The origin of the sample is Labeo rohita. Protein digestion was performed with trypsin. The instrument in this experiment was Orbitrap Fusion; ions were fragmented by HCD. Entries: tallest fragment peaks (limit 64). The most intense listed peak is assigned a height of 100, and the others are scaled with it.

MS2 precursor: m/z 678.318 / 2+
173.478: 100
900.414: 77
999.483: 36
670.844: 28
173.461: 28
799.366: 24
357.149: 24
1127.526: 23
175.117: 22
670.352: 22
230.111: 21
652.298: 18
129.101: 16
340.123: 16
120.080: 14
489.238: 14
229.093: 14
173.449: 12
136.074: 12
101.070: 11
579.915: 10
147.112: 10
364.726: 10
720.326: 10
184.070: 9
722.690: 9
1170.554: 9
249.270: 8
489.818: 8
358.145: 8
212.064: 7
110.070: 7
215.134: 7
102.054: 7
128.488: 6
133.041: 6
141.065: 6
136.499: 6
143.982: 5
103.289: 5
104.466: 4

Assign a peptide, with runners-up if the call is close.
NNQVTFYNAER
Conf.: 90%

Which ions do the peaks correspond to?
175.117: y1; 489.238: y4; 652.298: y5; 799.366: y6; 900.414: y7; 999.483: y8; 229.093: b2; 357.149: b3; 212.064: b2-NH3; 340.123: b3-NH3; 101.070: immonium Q; 102.054: immonium E; 120.080: immonium F; 136.074: immonium Y

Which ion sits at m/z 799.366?
m/z 799.366 = y6; the last 6 residues (FYNAER), charge 1+.

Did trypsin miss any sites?
Missed sites: 0.